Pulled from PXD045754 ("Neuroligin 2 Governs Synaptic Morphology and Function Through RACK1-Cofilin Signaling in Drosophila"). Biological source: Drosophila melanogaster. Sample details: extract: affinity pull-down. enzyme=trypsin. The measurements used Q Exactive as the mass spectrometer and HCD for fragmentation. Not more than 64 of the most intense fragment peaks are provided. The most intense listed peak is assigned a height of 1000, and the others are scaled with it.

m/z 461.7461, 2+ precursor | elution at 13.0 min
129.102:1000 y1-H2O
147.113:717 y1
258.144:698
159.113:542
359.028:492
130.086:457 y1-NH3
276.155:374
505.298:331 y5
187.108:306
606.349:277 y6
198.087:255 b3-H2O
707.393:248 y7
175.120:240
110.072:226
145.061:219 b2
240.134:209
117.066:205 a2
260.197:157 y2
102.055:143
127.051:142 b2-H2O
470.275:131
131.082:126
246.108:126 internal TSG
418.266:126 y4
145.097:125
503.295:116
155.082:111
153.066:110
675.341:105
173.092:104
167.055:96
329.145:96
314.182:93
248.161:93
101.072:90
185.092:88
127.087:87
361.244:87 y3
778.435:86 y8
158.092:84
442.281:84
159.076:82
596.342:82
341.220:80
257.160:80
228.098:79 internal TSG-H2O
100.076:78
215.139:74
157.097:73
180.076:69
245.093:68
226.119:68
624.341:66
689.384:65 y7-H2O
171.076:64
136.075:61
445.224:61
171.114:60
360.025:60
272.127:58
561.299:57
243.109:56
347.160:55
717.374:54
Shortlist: {"GSATTSGTLK": "very strong"}
Modified residues: none | Calculated monoisotopic mass: 921.4767 Da | Precursor mass error: +1.0 ppm | Bonds covered: 8 of 9 | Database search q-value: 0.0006 | Protein match: Titin (sls, Q9I7U4) | Species: Drosophila melanogaster | Precursor neutral mass: 921.478 Da